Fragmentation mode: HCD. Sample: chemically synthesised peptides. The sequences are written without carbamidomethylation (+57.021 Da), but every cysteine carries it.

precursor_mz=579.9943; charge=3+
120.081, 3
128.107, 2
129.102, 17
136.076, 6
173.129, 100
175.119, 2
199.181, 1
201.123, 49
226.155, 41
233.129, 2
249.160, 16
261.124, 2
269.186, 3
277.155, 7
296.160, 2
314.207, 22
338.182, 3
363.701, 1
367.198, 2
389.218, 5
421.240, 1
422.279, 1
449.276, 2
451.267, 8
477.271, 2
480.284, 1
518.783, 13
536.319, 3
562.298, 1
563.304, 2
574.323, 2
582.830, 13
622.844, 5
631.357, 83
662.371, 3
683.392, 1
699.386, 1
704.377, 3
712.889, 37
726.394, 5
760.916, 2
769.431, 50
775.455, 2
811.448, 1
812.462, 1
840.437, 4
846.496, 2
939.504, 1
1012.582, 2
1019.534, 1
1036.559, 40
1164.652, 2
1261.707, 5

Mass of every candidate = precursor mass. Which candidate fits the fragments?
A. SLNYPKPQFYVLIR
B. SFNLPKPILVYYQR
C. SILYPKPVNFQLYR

C.

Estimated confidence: 99%
Marked peaks: 120.08 = immonium F; 136.08 = immonium Y; 173.13 = a2; 175.12 = y1; 201.12 = b2; 226.16 = int(PK); 233.13 = int(YP-CO); 249.16 = int(LY-CO); 261.12 = int(YP); 277.16 = int(LY); 314.21 = b3; 338.18 = y2; 363.70 = y5++; 389.22 = int(YPK); 422.28 = int(PKPV); 449.28 = a4; 451.27 = y3; 477.27 = b4; 518.78 = y8++; 536.32 = int(PKPVN); 562.30 = y4-NH3; 574.32 = b5; 582.83 = y9++; 622.84 = y10-NH3++; 631.36 = y10++; 683.39 = int(PKPVNF); 699.39 = int(PVNFQL); 704.38 = y11-NH3++; 712.89 = y11++; 726.39 = y5; 760.92 = y12-NH3++; 769.43 = y12++; 840.44 = y6; 939.50 = y7; 1012.58 = b9; 1019.53 = y8-NH3; 1036.56 = y8; 1164.65 = y9; 1261.71 = y10